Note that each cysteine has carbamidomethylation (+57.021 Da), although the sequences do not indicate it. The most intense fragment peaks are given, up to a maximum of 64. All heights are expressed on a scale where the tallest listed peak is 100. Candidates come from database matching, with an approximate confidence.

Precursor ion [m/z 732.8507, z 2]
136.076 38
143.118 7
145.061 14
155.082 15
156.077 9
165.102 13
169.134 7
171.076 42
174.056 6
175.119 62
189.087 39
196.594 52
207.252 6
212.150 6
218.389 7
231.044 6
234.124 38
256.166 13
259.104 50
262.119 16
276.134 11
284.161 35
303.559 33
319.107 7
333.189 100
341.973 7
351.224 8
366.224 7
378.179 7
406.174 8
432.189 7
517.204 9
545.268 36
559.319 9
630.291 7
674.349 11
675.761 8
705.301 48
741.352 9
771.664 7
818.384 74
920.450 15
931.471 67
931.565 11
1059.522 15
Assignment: SGNFQLLCPDGTR (99%)
Modifications: only the fixed ones
Calculated monoisotopic mass: 1463.6827 Da
Mass error: +2.8 ppm
Matched intensity: 56%
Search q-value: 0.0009
Annotation:
136.076 38 ?
143.118 7 ?
145.061 14 b2
155.082 15 ?
156.077 9 ?
165.102 13 ?
169.134 7 ?
171.076 42 ?
174.056 6 ?
175.119 62 y1
189.087 39 ?
196.594 52 ?
207.252 6 ?
212.150 6 ?
218.389 7 ?
231.044 6 ?
234.124 38 int NF-CO
256.166 13 ?
259.104 50 b3
262.119 16 int NF
276.134 11 int FQ
284.161 35 ?
303.559 33 ?
319.107 7 ?
333.189 100 y3
341.973 7 ?
351.224 8 ?
366.224 7 ?
378.179 7 a4
406.174 8 b4
432.189 7 ?
517.204 9 b5-NH3
545.268 36 y5
559.319 9 ?
630.291 7 b6-NH3
674.349 11 ?
675.761 8 ?
705.301 48 y6
741.352 9 ?
771.664 7 ?
818.384 74 y7
920.450 15 ?
931.471 67 y8
931.565 11 ?
1059.522 15 y9

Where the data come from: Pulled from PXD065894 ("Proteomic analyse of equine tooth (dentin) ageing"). The sample is from Equus caballus. Experimental condition: material: dentin. Enzyme used for proteolysis: trypsin. Mass spectrometer: Q Exactive HF.